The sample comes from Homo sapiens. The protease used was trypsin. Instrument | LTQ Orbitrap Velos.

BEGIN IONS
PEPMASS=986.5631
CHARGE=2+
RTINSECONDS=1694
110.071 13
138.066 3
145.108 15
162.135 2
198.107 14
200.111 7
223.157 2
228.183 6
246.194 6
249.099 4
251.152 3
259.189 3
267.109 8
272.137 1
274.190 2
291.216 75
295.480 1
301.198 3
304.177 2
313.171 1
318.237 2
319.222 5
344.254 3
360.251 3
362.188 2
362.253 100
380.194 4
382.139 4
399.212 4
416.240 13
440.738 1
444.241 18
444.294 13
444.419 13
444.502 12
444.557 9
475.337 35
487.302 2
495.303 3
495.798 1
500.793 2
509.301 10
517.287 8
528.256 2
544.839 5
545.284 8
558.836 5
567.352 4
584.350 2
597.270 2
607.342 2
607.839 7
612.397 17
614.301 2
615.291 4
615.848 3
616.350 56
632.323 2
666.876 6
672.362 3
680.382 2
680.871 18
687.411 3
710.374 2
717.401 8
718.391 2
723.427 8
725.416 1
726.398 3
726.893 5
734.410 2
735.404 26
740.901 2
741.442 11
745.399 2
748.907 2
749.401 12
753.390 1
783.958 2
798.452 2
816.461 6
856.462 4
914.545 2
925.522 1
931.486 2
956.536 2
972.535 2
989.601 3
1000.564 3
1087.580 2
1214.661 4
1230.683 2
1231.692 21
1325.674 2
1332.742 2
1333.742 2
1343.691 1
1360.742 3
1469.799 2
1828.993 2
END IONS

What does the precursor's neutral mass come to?
Subtract 1.00728 from the m/z and multiply the result by 2: 1971.112 Da.

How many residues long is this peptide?
13 amino acid residues.

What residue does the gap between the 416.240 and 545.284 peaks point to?
The peaks are 129.044 apart, matching glutamate (E) with residue mass 129.043.

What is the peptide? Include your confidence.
{"[+144.1021]-RDESLK[+144.1021]VDEHLAK[+144.1021]": "secure, 99%"}

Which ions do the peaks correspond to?
291.216	y1+
362.253	y2+
475.337	y3+
612.397	y4+
741.442	y5+
856.462	y6+
416.240	b2+
545.284	b3+
745.399	b5+
509.301	b6++
558.836	b7++
1231.692	b8+
616.350	b8++
1360.742	b9+
680.871	b9++
749.401	b10++
274.190	y1-NH3+
723.427	y5-H2O+
399.212	b2-NH3+
528.256	b3-NH3+
614.301	b4-H2O+
615.291	b4-NH3+
1000.564	b6-NH3+
500.793	b6-NH3++
1214.661	b8-NH3+
607.342	b8-H2O++
607.839	b8-NH3++
672.362	b9-NH3++
517.287	a3+
717.401	a5+
1332.742	a9+
223.157	internal-HL-CO
249.099	internal-EH-H2O
251.152	internal-HL
267.109	internal-EH
362.188	internal-EHL-H2O
380.194	internal-EHL
382.139	internal-DEH
487.302	internal-K[+144.1021]VD
110.071	imm(H)
145.108	whole tag
1333.742	a9+ isotope

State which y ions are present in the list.
y1, y2, y3, y4, y5 and y6.